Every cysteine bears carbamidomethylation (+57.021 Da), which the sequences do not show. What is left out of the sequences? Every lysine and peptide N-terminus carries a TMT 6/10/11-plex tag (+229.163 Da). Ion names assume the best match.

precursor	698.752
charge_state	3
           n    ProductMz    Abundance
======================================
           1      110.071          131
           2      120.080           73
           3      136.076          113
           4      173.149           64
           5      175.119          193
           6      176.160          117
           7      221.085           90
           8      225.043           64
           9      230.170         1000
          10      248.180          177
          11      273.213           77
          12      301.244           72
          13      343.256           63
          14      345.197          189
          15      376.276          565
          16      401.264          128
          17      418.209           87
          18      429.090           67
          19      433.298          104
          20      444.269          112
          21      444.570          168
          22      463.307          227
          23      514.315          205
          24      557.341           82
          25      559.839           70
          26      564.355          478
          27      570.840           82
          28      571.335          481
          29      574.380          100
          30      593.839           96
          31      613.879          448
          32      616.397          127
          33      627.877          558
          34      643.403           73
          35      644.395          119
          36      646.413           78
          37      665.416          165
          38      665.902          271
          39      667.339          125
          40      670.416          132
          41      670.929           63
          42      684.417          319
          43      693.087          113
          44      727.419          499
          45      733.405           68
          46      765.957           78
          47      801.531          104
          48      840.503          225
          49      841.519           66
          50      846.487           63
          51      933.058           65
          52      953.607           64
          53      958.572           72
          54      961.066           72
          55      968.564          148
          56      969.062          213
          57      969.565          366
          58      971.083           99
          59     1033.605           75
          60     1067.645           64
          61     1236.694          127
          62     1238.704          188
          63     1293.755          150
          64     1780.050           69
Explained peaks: y1 at 376.276; y2 at 463.307; y3 at 564.355; y4 at 727.419; y5 at 840.503; b1 at 345.197; b2 at 444.269; b3 at 801.531; b3++ at 401.264; b5++ at 514.315; b6++ at 571.335; b7++ at 627.877; b8++ at 684.417; b9++ at 765.957; immonium Y at 136.076; cleaved tag at 230.170
Possible peptides:
1. DVKPENLLYTSK, 99%
Modified residues: only the fixed ones; Residues the ladder does not order: P4-E5

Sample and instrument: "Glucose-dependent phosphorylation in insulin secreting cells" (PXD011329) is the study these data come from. In terms of species, the sample is from Rattus norvegicus. Sample conditions: strain: INS-1E; material: cell lysate; medium: Krebs-Ringer bicarbonate HEPES buffer; multiplexed conditions: high glucose 16.7 mM and low glucose 2.5 mM at 5, 30 and 60 min. Cleavage enzyme: trypsin. MS/MS acquired on LTQ Orbitrap Elite.